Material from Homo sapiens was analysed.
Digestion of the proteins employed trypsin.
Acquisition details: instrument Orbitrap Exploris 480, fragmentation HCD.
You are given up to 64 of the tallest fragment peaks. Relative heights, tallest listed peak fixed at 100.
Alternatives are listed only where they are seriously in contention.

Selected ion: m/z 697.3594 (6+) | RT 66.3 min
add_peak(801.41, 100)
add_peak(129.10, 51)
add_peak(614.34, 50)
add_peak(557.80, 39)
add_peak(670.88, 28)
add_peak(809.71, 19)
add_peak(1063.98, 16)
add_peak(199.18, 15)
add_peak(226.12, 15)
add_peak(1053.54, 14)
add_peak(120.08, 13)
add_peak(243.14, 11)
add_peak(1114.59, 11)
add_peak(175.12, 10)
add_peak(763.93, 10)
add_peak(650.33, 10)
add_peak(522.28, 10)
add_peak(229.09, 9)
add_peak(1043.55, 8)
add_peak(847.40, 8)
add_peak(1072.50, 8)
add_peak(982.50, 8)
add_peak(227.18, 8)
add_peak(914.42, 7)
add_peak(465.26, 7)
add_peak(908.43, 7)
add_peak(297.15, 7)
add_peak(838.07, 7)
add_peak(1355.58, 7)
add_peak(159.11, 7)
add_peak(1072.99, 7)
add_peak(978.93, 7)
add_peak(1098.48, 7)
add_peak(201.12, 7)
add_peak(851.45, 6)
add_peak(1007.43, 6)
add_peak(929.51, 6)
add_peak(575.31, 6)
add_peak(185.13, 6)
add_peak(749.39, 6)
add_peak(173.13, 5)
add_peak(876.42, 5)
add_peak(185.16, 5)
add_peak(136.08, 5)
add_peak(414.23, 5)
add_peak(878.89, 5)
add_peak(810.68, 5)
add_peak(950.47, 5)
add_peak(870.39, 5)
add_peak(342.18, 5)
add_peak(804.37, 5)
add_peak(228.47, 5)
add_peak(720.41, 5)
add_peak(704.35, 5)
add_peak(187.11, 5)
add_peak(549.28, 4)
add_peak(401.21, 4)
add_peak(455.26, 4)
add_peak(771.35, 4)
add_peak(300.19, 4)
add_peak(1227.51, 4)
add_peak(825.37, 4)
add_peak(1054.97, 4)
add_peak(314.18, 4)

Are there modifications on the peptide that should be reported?
Modifications to report: none.

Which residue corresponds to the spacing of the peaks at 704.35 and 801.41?
Taking the difference yields 97.06, in agreement with proline (P), residue mass 97.05.

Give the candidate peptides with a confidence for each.
LSTQHEESADEQKGSEAEGLKGDIISVIIANKPEASLER
Confidence in the match: 0.99

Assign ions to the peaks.
159.11	int SV-CO
173.13	a2
175.12	y1
185.13	int IA
187.11	int SV
199.18	int II-CO
201.12	b2
227.18	int II
243.14	int NK
300.19	int ISV
314.18	int QKG
401.21	y7 2+
414.23	int LKGD
465.26	y8 2+
522.28	y9 2+
549.28	b5-H2O
557.80	y10 2+
575.31	y5
614.34	y11 2+
670.88	y12 2+
704.35	y6
720.41	y13 2+
763.93	y14 2+
771.35	b22 3+
801.41	y7
809.71	b23 3+
825.37	b7
847.40	b24 3+
878.89	b16 2+
929.51	y8
978.93	b18 2+
1007.43	b19 2+
1043.55	y9
1054.97	b20-H2O 2+
1063.98	b20 2+
1098.48	b10
1114.59	y10
1227.51	b11
1355.58	b12

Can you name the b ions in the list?
b2, b7, b10, b11, b12, b16, b18, b19, b20, b22, b23 and b24.

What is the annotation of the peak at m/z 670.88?
For m/z 670.88, the assignment is y12 2+: the last 12 residues (IIANKPEASLER), charge 2+.